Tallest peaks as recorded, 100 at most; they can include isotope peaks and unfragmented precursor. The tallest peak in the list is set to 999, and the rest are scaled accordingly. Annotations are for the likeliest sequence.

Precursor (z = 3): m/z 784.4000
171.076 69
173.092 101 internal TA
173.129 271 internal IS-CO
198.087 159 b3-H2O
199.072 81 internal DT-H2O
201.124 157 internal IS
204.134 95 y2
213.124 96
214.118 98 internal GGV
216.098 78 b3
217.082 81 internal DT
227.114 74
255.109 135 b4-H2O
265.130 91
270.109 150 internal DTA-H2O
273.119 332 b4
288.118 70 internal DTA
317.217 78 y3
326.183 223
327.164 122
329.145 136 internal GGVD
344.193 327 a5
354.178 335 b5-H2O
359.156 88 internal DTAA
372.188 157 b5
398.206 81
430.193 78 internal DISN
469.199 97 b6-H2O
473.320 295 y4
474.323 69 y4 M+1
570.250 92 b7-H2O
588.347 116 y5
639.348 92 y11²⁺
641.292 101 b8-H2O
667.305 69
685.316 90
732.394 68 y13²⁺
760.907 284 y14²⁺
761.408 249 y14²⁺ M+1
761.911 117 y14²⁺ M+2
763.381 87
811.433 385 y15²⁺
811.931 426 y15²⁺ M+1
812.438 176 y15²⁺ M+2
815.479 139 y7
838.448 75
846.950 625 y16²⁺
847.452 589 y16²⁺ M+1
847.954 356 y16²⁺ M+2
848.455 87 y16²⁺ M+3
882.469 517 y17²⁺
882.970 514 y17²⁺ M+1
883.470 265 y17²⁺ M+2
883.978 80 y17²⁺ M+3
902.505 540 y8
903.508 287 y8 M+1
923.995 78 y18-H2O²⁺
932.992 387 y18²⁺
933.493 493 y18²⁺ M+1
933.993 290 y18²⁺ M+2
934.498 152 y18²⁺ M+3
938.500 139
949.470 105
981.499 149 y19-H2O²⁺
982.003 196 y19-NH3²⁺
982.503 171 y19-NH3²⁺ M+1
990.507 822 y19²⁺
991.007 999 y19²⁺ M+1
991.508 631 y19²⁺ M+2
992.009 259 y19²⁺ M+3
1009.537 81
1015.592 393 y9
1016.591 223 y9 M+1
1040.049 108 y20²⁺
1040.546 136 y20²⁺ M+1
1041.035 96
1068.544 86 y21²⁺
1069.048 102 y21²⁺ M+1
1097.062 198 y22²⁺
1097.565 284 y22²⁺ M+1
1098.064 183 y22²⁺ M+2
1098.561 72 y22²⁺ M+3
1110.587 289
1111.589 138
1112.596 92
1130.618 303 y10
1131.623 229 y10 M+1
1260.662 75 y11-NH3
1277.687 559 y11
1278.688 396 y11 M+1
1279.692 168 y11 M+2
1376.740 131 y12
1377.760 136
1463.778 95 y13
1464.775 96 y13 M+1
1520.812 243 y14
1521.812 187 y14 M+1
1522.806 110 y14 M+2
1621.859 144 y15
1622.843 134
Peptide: GTGGVDTAATGSVFDISNLDRLGK [99%]
Molecular formula: C99H163N29O37
Theoretical neutral mass: 2350.1765 Da
Precursor error: +0.7 ppm
Intensity explained: 89%
Source protein: Creatine kinase U-type, mitochondrial (Ckmt1, P30275)
Protein positions: 355-378
Protein's organism: Mus musculus
Measured neutral mass: 2350.178 Da
Residues the ladder does not order: G1-T2, N18-L19, G23-K24

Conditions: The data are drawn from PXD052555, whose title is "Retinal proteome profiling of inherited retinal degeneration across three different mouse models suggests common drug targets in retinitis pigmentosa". The sample was sourced from Mus musculus. Conditions of this sample: material: retina; genotype: wild type; health: healthy; time: postnatal day 38; setting: dark rearing to postnatal day 28, then cyclic light rearing for 9 days; sex: male. The protein sample was treated with trypsin for digestion. Spectra from Q Exactive, fragmentation method HCD.